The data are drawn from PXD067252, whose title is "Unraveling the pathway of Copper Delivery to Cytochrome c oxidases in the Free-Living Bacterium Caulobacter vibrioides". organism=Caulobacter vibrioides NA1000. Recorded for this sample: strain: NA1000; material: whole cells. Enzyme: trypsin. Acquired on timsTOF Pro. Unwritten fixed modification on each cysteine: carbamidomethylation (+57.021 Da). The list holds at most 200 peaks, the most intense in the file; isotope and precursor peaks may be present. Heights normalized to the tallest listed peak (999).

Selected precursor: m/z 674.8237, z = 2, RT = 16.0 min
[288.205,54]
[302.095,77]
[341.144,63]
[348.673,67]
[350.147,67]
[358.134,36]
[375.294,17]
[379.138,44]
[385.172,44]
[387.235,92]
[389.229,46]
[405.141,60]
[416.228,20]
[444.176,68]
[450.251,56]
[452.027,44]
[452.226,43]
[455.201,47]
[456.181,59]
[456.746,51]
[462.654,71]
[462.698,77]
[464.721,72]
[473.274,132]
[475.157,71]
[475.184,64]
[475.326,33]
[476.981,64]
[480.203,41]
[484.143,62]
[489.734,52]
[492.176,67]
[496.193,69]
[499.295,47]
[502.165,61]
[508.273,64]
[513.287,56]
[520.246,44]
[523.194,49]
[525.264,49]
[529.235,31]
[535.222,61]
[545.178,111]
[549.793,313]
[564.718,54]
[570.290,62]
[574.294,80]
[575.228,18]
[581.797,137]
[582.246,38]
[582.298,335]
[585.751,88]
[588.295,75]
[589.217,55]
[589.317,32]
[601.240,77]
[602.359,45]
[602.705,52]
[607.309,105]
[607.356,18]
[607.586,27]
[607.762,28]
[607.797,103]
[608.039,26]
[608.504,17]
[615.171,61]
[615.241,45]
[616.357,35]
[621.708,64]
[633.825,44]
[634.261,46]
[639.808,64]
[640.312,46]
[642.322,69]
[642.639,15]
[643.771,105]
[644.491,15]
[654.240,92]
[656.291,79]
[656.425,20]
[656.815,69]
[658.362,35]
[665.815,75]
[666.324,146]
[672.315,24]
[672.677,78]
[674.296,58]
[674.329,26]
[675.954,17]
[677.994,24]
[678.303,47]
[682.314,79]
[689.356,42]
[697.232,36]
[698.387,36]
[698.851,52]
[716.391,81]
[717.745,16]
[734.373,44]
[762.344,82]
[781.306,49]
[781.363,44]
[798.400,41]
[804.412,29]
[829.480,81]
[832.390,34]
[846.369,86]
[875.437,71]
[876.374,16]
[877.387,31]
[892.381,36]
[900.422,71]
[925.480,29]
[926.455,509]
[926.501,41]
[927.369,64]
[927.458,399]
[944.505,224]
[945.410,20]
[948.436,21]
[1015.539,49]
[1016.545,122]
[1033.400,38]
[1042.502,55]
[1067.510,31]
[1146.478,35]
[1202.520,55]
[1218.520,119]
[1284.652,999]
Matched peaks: b4-CH4SO (341.14), b4 (405.14), y5 (473.27), b5-H2O (502.17), y10^2 (508.27), y11-CH4SO^2 (549.79), y6-H2O (570.29), y11^2 (581.80), y6 (588.30), b6-H2O (615.24), prec-H2O^2 (665.82), prec-NH3^2 (666.32), y7-H2O (698.39), y7 (716.39), y8 (829.48), b8 (876.37), y9-H2O (926.50), y9 (944.51), b9-H2O (945.41), y10 (1015.54), b12 (1202.52)
Candidate peptides:
- ADM[+15.9949]ADLKDSPAAK (confidence 99%)
Chemical formula: C55H93N15O22S
Monoisotopic mass: 1347.6340 Da
Error: -0.9 ppm
Share of listed intensity explained: 19%
Cleavages seen: 8 of 12
Stretches of unproven order: A1-D2, S9-A12